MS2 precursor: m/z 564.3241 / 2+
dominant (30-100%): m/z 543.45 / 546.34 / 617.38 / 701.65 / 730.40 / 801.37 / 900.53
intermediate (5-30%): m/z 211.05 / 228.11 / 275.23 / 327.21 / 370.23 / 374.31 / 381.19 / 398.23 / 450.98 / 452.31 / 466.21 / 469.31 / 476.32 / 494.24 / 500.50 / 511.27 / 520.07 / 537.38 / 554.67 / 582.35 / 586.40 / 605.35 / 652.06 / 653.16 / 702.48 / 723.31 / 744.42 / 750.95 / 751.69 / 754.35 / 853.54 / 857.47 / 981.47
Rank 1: LNVALAGDVGAK
Match probability: 0.99
Formula: C49H86N14O16
Intensity explained: 69%
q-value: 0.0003
Precursor neutral mass: 1126.634 Da
Residues whose order the peaks leave open: L1-N2, G7-D8, G10-A11
Interpreted peaks:
m/z 275.23: y3
m/z 374.31: y4
m/z 546.34: y6
m/z 617.38: y7
m/z 730.40: y8
m/z 801.37: y9
m/z 900.53: y10
m/z 450.98: y10^2+
m/z 228.11: b2
m/z 327.21: b3
m/z 398.23: b4
m/z 511.27: b5
m/z 582.35: b6
m/z 754.35: b8
m/z 853.54: b9
m/z 981.47: b11
m/z 211.05: b2-17
m/z 381.19: b4-17
m/z 494.24: b5-17
m/z 370.23: a4

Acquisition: Species: Oryza sativa. Recorded for this sample: material: undifferentiated cultured cells; extract: tryptic digest. Proteolysis was carried out with trypsin. Instrument for these spectra: LTQ Orbitrap. MS2 resolution: low (0.5 m/z tolerance).